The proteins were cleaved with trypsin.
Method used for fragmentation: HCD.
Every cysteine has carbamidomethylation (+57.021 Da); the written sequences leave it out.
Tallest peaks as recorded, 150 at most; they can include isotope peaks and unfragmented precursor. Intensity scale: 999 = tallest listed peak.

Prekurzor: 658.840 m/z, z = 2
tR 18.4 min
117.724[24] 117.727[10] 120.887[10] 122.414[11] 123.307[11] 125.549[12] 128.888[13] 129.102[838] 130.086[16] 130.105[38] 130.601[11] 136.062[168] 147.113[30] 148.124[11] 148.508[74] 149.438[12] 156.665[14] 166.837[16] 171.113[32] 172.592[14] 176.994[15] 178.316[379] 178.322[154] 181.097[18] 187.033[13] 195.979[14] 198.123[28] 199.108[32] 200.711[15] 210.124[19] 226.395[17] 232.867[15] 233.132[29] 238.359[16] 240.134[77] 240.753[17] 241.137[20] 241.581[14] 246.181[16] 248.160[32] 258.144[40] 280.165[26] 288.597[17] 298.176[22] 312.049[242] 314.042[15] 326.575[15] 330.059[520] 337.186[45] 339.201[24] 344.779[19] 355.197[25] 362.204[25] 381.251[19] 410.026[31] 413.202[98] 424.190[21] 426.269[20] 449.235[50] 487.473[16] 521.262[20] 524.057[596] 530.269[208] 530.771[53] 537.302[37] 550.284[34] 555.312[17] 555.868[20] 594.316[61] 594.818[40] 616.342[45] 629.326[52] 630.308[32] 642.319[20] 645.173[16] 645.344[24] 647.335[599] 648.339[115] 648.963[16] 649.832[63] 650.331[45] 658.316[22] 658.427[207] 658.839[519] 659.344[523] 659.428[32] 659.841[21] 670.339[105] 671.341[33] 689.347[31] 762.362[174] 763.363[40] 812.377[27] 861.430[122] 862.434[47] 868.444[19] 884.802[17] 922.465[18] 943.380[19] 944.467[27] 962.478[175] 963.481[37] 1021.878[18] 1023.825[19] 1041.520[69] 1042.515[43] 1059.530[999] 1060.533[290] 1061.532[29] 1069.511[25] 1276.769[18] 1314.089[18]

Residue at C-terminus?
The residue is lysine (K).

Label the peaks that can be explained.
y10 (1059.530) | y1-18 (129.102) | y6 (647.335) | parent^2+i (659.344) | parent^2 (658.839) | y10+i (1060.533) | y10^2 (530.269) | y9 (962.478) | y7 (762.362) | y8 (861.430) | y6+i (648.339) | b6 (670.339) | internal PTVD (413.202) | b2-18 (240.134) | y10-18 (1041.520) | parent-18^2 (649.832) | y11^2 (594.316) | y10^2+i (530.771) | y6-18 (629.326) | y4 (449.235) | y8+i (862.434) | b3-18 (337.186) | parent-18^2+i (650.331) | y10-18+i (1042.515) | y11^2+i (594.818) | b2 (258.144) | y7+i (763.363) | y1-18+i (130.105) | y9+i (963.481) | b5-18 (537.302) | y5 (550.284) | b6+i (671.341) | y6-17 (630.308) | internal PT-28 (171.113) | y2 (248.160) | internal PT (199.108) | y1 (147.113) | y10+2i (1061.532) | y9-18 (944.467) | internal PTV-18 (280.165) | b10 (1069.511) | b3 (355.197) | y3 (362.204) | internal PTV (298.176) | parent^2+2i (659.841) | b2-18+i (241.137) | internal KPTV (426.269) | y10-18^2 (521.262) | b8 (868.444) | internal PT-18 (181.097) | b5 (555.312) | y1-17 (130.086)

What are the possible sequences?
[Acetyl]-SKPTVDPTSNTK, probability 99%